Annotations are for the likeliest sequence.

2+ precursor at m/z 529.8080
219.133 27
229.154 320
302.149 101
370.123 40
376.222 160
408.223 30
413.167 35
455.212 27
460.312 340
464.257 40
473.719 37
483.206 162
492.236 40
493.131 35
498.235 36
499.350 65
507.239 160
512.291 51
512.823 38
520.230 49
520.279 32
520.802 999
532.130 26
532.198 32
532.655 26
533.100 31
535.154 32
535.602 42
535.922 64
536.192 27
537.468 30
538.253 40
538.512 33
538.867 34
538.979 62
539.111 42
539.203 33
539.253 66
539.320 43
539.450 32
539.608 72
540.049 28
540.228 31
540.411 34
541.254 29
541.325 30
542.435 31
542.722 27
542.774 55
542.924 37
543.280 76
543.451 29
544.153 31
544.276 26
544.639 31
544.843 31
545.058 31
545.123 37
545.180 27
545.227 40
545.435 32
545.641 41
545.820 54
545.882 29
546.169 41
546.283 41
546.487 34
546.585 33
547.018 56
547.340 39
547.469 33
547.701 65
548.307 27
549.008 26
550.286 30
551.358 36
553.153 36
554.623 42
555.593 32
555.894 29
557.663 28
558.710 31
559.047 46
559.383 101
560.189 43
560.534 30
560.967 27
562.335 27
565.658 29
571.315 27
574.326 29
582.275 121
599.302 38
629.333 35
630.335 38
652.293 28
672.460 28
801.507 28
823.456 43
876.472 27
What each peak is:
m/z 520.80: prec-H2O++
m/z 460.31: y4
m/z 483.21: b4-NH3
m/z 582.28: b5-NH3
m/z 559.38: y5
m/z 823.46: b7-NH3
m/z 370.12: b3-NH3
m/z 464.26: b8++
m/z 599.30: b5
m/z 801.51: y7
m/z 672.46: y6
m/z 219.13: y2
Candidate: QEELVKISL
Estimated probability: 99%
Close rivals: none in contention
Modified residues: none; Matched intensity: 34%; Source protein: Collagen alpha-3(VI) chain (COL6A3, P12111); Protein's organism: Homo sapiens; Observed mass: 1057.601 Da; Order not shown by the fragments: Q1-E2, K6-I7

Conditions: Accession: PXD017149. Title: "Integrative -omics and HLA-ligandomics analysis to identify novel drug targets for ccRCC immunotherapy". The biological material was derived from Homo sapiens. Recorded for this sample: material: tumor tissue; clinical group: clear cell renal cell carcinoma; extract: HLA class I peptides (W6/32 immunoprecipitation). A protease was not used on the sample before the peptides were measured. MS2 spectra: CID, acquired on LTQ Orbitrap.